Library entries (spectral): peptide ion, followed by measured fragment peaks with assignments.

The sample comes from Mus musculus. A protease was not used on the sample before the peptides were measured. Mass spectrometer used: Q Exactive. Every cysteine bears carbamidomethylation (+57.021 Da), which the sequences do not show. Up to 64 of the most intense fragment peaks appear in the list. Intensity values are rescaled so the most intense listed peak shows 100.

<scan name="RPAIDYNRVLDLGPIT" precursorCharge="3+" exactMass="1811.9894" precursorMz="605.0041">
<productMz>102.055 102.091 120.066 120.081 129.102 132.102 136.075 155.081 183.149 185.092 199.107 201.123 211.144 229.117 235.107 263.102 279.170 286.139 464.713 465.214 553.308 698.366 700.299 716.333 785.394 796.376 812.389 813.389 911.407 927.411 928.416 929.417 931.434 961.461 986.513 1030.463 1075.480 1076.487 1085.591 1198.669 1215.694 1295.682 1313.692 1426.776 1455.807 1465.780 1483.797 1580.851 1596.793 1607.829 1648.920 1665.941 1693.934 1719.898 1794.988</productMz>
<rel>2.08 1.57 6.02 25.73 3.49 5.35 4.52 1.14 2.88 1.31 1.05 1.01 1.14 1.23 3.74 2.37 6.50 1.44 3.12 4.40 2.51 1.21 1.87 1.57 1.95 1.17 3.21 15.20 2.77 2.06 9.52 23.11 1.04 2.07 1.77 1.47 1.13 11.15 1.36 2.55 1.31 2.87 25.68 6.22 4.69 5.55 100.00 4.89 1.14 1.51 2.34 20.20 13.27 1.05 4.16</rel>
<ann>"y1-H2O" "" "y1" "" "" "" "Imm-Y" "internal GP" "internal PI-CO" "" "" "internal ID-CO" "internal PI" "internal ID" "" "" "" "internal DLG" "" "" "b5" "b6-H2O" "" "" "" "" "" "b7-NH3" "" "" "" "" "" "" "b8" "" "" "" "b9" "b10" "" "b11-H2O" "b11" "b12" "a13" "b13-H2O" "b13" "b14" "" "" "" "a15" "b15" "" ""</ann>
</scan>
Estimated probability: 0.99

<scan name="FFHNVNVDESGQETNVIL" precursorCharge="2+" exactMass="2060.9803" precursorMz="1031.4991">
<productMz>101.070 102.055 110.071 120.081 129.065 129.102 133.043 136.075 138.055 155.081 159.091 172.060 181.096 183.076 185.092 199.107 204.086 212.102 214.118 216.097 229.153 241.081 245.074 245.185 259.090 263.137 301.102 311.135 315.164 327.128 371.239 399.198 430.145 432.203 546.240 596.216 614.227 645.312 685.263 759.351 842.348 851.352 858.417 859.864 945.914 973.453 988.488 1000.788 1010.617 1025.479 1073.497 1074.510 1102.486 1172.556 1189.537 1216.553 1240.559 1270.583 1302.124 1374.598 1503.639 1604.685 1700.692 1817.798</productMz>
<rel>22.38 28.49 39.79 23.68 14.10 33.68 11.20 29.46 12.60 8.97 5.68 28.11 6.37 12.84 9.13 6.47 8.00 5.42 9.47 13.50 12.20 13.47 7.42 6.19 18.25 6.67 9.27 22.38 5.89 6.86 9.97 19.94 11.88 11.98 9.04 15.01 13.30 16.56 24.16 7.37 5.95 6.94 20.64 18.41 5.46 20.96 12.37 5.49 5.37 7.38 5.53 7.97 16.15 5.24 14.14 6.38 5.25 5.73 6.74 7.40 10.34 9.55 16.57 100.00</rel>
<ann>"Imm-Q" "Imm-E" "Imm-H" "Imm-F" "" "" "" "" "" "" "" "" "" "" "" "" "" "" "" "" "" "" "" "y2" "" "" "" "" "internal TNV" "" "" "" "" "b3" "b4" "" "" "b5" "" "b6" "" "b15-NH3²⁺" "b7" "b15²⁺" "" "b8" "" "" "" "" "" "" "b9" "" "b10" "" "" "" "" "b12" "b13" "b14" "b15-H2O" "b16"</ann>
</scan>
Estimated probability: 0.99

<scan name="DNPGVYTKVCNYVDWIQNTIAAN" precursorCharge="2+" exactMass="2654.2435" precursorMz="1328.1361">
<productMz>110.071 120.081 126.055 129.102 133.060 136.075 138.054 159.091 168.065 183.149 186.075 204.085 211.144 216.096 226.118 242.149 243.109 254.149 275.134 302.112 311.170 326.144 327.126 342.236 344.155 366.138 384.149 400.218 439.228 457.237 483.218 510.264 511.252 528.274 634.333 657.242 731.357 747.328 770.327 956.475 974.493 975.475 1011.466 1083.509 1117.505 1125.500 1126.024 1134.524 1143.523 1182.558 1208.559 1381.644 1396.657 1510.696 1511.680 1551.296 1551.751 1625.709 1811.769 1811.807 1907.864 1923.898 1924.842 3083.566</productMz>
<rel>16.90 32.99 24.12 39.93 17.81 31.29 100.00 47.27 47.27 27.79 26.64 64.93 28.27 28.27 14.36 23.34 19.67 23.17 14.73 14.77 17.86 37.36 22.72 14.52 27.43 35.47 44.73 15.40 20.83 29.55 40.46 14.54 20.72 15.97 17.53 17.32 16.81 18.59 37.86 17.66 37.05 16.42 16.28 15.91 15.33 19.36 24.49 38.20 19.95 14.30 14.20 14.37 35.59 26.25 20.26 37.08 26.38 98.51 35.07 32.03 18.39 21.22 42.50 58.27</rel>
<ann>"" "" "" "" "y1" "Imm-Y" "" "Imm-W" "" "" "" "" "" "" "" "" "" "internal PGV" "y3" "" "" "internal QNT-H2O" "b3" "" "internal QNT" "b4-H2O" "b4" "internal NTIA" "" "internal IQNT" "b5" "" "" "" "" "" "y7" "b7" "" "b9-H2O" "b9" "" "" "" "b10-NH3" "b19-H2O²⁺" "" "b10" "" "b20-NH3²⁺" "" "" "" "b13" "" "" "" "b14" "" "b15" "b16-NH3" "" "" ""</ann>
</scan>
Estimated probability: 0.99

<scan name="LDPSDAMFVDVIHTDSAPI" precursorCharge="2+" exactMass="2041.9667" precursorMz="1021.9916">
<productMz>101.069 102.055 110.071 120.081 126.055 129.102 136.075 138.054 141.102 157.097 159.091 169.097 183.149 185.092 201.122 211.143 213.087 215.138 229.121 229.154 282.108 300.118 371.154 407.165 426.197 486.180 489.095 494.199 502.193 512.205 599.264 649.262 730.303 740.352 748.328 821.377 839.393 853.431 863.344 877.374 920.447 938.462 1049.523 1067.532 1068.521 1085.535 1113.559 1166.599 1167.583 1198.564 1216.566 1269.628 1287.588 1313.662 1440.649 1444.693 1515.672 1515.725 1568.671 1586.704 1796.805 1814.818 1814.846 1815.792</productMz>
<rel>7.45 5.59 13.62 33.57 5.80 37.89 20.80 10.14 5.35 5.43 12.45 5.45 8.23 10.80 7.71 6.72 5.85 11.84 6.12 100.00 7.20 30.47 21.22 7.04 6.32 6.26 6.45 5.70 11.05 9.94 14.84 7.46 17.49 27.49 11.39 9.97 7.51 13.34 7.92 7.50 6.98 11.00 7.43 21.37 8.37 16.70 7.46 13.68 6.63 7.57 10.75 7.95 5.12 34.67 7.68 15.06 10.11 8.66 4.98 14.72 10.04 14.51 39.14 6.98</rel>
<ann>"" "" "Imm-H" "Imm-F" "" "" "" "" "internal AP-CO" "internal PS-CO" "" "internal AP" "" "internal PS" "a2" "y2-H2O" "internal DP" "" "b2" "y2" "internal DPS-H2O" "internal DPS" "internal PSDA" "" "" "" "" "" "internal PSDAM" "" "b6" "internal PSDAMF" "b7" "y7" "" "" "" "y8" "" "b8" "" "" "y10-H2O" "y10" "" "" "" "y11" "" "" "" "" "" "y12" "b13" "y13" "" "y14" "" "" "b17-H2O" "b17" "y17" ""</ann>
</scan>
Estimated probability: 0.99